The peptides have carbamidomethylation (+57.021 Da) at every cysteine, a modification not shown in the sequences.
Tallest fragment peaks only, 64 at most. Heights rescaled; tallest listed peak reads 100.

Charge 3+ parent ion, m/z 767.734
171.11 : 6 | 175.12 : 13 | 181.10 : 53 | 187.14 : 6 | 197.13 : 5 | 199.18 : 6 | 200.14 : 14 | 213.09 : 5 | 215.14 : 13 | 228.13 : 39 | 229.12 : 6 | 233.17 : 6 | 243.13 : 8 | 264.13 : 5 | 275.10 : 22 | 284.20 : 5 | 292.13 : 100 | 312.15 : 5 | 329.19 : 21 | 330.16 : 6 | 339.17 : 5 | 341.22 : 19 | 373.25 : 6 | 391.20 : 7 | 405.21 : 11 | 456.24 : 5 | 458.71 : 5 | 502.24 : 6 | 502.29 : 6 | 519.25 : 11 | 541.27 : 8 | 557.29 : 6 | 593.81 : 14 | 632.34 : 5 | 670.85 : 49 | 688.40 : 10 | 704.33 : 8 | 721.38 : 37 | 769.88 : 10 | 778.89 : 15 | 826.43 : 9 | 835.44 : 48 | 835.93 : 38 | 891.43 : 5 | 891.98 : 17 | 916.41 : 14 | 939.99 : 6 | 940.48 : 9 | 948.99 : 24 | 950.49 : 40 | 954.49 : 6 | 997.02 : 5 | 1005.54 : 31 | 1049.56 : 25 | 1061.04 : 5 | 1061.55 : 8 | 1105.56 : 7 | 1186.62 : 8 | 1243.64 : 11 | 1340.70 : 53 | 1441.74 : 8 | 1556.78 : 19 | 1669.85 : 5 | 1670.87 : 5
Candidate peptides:
* YQINIIDTPGHVDFSVEVVR 0.99
Matched intensity: 67%; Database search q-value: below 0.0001; Species: Aquifex aeolicus; Observed mass: 2300.180 Da
Labelled peaks:
- y1, 175.12
- internal IN-CO, 200.14
- internal IN, 228.13
- internal ID, 229.12
- a2, 264.13
- b2-NH3, 275.10
- b2, 292.13
- internal INI, 341.22
- y3, 373.25
- b3, 405.21
- internal NIID, 456.24
- b4, 519.25
- y10++, 593.81
- b5, 632.34
- y12++, 670.85
- y6, 688.40
- y13++, 721.38
- y14-H2O++, 769.88
- y14++, 778.89
- y15-H2O++, 826.43
- y16++, 891.98
- y17-H2O++, 939.99
- y17-NH3++, 940.48
- y17++, 948.99
- y8, 950.49
- y18-NH3++, 997.02
- y18++, 1005.54
- y9, 1049.56
- y19-NH3++, 1061.04
- y10, 1186.62
- y11, 1243.64
- y12, 1340.70
- y13, 1441.74
- y14, 1556.78
- y15, 1669.85

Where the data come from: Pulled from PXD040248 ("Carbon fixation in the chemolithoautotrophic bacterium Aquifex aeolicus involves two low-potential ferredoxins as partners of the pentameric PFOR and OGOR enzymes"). Material from Aquifex aeolicus was analysed. Sample details: strain: VF5; material: cells; medium: SME mineral medium with thiosulfate under H2/CO2; time: late exponential phase; extract: total protein extract (5% SDS), S-Trap digestion. The sample was digested using trypsin. MS2 spectra: HCD, acquired on Q Exactive.